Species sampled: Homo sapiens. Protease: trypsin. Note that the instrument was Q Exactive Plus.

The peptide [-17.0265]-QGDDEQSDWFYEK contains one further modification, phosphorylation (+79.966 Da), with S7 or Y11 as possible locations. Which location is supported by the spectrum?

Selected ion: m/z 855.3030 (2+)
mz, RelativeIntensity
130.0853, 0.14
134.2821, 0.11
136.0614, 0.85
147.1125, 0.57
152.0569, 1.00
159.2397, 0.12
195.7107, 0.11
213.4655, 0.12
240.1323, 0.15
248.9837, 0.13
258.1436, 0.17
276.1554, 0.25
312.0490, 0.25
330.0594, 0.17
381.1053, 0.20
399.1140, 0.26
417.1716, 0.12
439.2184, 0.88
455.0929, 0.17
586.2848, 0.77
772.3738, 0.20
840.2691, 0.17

The site turns out to be S7: [-17.0265]-QGDDEQS[+79.9663]DWFYEK. Placement on S7 fits y3 at 439.2184 and y4 at 586.2848; placement on Y11 does not.

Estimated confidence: almost certain, 99%
Annotation: y1 (147.11) | y2 (276.16) | y3 (439.22) | y4 (586.28) | b4 (399.11) | y1-NH3 (130.09) | y2-H2O (258.14) | b4-H2O (381.11) | b8-H3PO4 (840.27)